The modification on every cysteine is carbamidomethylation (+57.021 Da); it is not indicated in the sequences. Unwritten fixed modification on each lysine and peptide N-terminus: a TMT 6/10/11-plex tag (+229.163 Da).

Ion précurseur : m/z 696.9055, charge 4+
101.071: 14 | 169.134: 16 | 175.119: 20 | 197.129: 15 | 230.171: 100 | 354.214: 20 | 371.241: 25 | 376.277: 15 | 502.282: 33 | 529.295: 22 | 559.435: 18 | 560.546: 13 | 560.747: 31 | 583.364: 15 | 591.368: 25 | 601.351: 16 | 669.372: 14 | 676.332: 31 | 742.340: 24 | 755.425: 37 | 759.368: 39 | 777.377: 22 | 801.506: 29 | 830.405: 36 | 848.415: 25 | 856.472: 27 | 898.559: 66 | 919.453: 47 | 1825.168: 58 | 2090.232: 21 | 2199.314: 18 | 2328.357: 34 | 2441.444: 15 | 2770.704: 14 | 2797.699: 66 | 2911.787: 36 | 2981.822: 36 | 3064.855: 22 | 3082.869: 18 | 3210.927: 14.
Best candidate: QGNM(+15.99)TAALQAALKNPPINTK [0.90]
Modifications: oxidation on M4
Molecular formula: C113[13C]12H213N30[15N]3O35S
Calculated mass: 2783.5936 Da
Precursor error: -0.3 ppm
Cleavages seen: 9 of 19
Protein's organism: Homo sapiens
Order taken from the database: Q1-N3, L8-N14, P16-I17, N18-T19
Peaks accounted for: 376.277 [y1], 591.368 [y3], 801.506 [y5], 898.559 [y6], 529.295 [b3], 676.332 [b4], 777.377 [b5], 848.415 [b6], 919.453 [b7], 759.368 [b5-H2O], 830.405 [b6-H2O], 101.071 [imm(Q)], 230.171 [whole tag]

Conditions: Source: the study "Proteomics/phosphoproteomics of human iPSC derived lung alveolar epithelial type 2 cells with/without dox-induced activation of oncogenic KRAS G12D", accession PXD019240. The sample was taken from Homo sapiens. Sample details: strain: iPSC line with NKX2-1 GFP and SFTPC tdTomato reporters; material: iPSC-derived alveolar epithelial type 2 cells; genotype: doxycycline-inducible KRAS G12D in AAVS1; extract: whole proteome; tmt mix: doxycycline vs vehicle. The proteins underwent trypsin digestion. Measured on Q Exactive HF-X. Fragment m/z values are singly charged equivalents where a charge could be assigned, and as recorded otherwise.